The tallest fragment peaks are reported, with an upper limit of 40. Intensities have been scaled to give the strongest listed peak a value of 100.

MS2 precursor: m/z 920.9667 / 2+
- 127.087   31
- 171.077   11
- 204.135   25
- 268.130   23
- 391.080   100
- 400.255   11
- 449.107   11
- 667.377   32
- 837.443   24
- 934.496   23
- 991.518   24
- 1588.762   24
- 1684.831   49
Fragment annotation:
| m/z | ion |
|---|---|
| 204.135 | y2 +GK |
| 400.255 | y4 +PV |
| 667.377 | y7 +PP[Oxidation]G |
| 837.443 | y9 +P[Oxidation]G |
| 934.496 | y10 +P |
| 991.518 | y11 +G |
| 1684.831 | y19 |
| 171.077 | internal-P[Oxidation]G |
| 268.130 | internal-GPP[Oxidation] |
First choice: VGPP[Oxidation]GPSGNAGPP[Oxidation]GPP[Oxidation]GPVGK
Probability correct: 30%
Alternative assignments: none close

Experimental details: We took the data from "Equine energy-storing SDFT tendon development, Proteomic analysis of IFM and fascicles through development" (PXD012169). The sample was prepared from Equus caballus. Conditions of this sample: material: superficial digital flexor tendon fascicles. Digest: trypsin. The instrument was Q Exactive.